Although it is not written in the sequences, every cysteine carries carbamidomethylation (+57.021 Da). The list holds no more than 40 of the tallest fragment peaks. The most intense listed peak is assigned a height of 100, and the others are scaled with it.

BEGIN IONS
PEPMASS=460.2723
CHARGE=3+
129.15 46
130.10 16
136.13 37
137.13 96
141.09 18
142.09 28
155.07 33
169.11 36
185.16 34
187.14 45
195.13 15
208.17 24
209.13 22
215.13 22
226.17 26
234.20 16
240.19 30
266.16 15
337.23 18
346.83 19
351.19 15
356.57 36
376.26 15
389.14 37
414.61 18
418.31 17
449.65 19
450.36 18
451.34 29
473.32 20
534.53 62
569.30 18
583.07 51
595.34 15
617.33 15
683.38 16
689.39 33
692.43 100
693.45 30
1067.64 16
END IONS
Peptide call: ITPPAAK[Label:13C(6)15N(2)]PGSPQAK[Label:13C(6)15N(2)]
Estimated confidence: 99%
Modified residues: a heavy SILAC label on K7 and a heavy SILAC label on K14 | Chemical formula: C49[13C]12H103N13[15N]4O18 | Calculated monoisotopic mass: 1377.7951 Da | Precursor error: -0.0 ppm | Bonds covered: 9 of 13 | Source protein: Nuclear pore complex protein Nup214 (NUP214, P35658) | Residues: 669-682 | Species: Homo sapiens | Measured neutral mass: 1377.795 Da
Ions assigned:
y1-H2O	137.13
y1	155.07
a2	187.14
y2-H2O	208.17
b2	215.13
y2	226.17
y3-NH3	337.23
y7^2	346.83
y11^3	356.57
y12^3	389.14
y8^2	414.61
y9^2	450.36
y4	451.34
y11^2	534.53
y12^2	583.07
y6	595.34
y7	692.43
y7 isotope	693.45
y11	1067.64

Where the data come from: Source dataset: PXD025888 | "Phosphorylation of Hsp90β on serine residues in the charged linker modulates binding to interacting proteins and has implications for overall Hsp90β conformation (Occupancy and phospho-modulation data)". Organism(s): Homo sapiens. Acquisition was done on Orbitrap Fusion. MS2 resolution: low (0.5 m/z tolerance).